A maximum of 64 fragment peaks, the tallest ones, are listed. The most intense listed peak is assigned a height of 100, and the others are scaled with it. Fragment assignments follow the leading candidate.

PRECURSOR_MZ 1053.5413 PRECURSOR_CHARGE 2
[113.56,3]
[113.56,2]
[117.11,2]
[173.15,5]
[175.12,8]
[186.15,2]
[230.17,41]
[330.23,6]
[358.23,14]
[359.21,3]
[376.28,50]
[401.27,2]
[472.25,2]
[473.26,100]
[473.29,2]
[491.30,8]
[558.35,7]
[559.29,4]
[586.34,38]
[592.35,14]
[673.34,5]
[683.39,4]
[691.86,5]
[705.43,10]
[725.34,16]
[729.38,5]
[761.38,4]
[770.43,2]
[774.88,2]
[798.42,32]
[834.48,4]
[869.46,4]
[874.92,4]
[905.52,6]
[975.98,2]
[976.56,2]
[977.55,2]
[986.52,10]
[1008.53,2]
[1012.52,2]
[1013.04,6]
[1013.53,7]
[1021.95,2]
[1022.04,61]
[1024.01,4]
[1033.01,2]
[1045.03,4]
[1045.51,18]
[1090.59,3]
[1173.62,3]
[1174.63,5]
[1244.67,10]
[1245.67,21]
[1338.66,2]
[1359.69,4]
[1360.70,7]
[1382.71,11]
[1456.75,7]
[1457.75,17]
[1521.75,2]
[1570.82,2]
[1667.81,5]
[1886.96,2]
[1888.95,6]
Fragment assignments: intact tag (230.17) | a_1 (330.23) | b_1 (358.23) | y_1 (376.28) | b_2 (473.26) | y_2-H2O (473.29) | y_2 (491.30) | a_3 (558.35) | b_3 (586.34) | y_3 (592.35) | b_4 (683.39) | y_4 (705.43) | a_5 (770.43) | b_5 (798.42) | y_5 (834.48) | b_6 (869.46) | y_6 (905.52) | y_7 (976.56) | y_7+i (977.55) | prec-NH3^2 (1045.03) | y_8 (1090.59) | y_9-CH4SO (1173.62) | y_9-CH4SO+i (1174.63) | y_10-CH4SO (1244.67) | y_11-CH4SO (1359.69) | y_12-CH4SO (1456.75)
Call: (tmt)-QDLPN(deam)AM(ox)NAAEITDK(tmt)
Estimated probability: 99%
Elemental formula: C83[13C]8H150N20[15N]2O32S | Calculated monoisotopic mass: 2105.0716 Da | Explained intensity: 59% | Bond coverage: 14 of 14 | Precursor neutral mass: 2105.068 Da

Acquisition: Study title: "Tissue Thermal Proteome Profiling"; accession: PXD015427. The specimen is from Rattus norvegicus. Digestion: trypsin. Tandem mass spectra were obtained on Q Exactive by means of HCD fragmentation.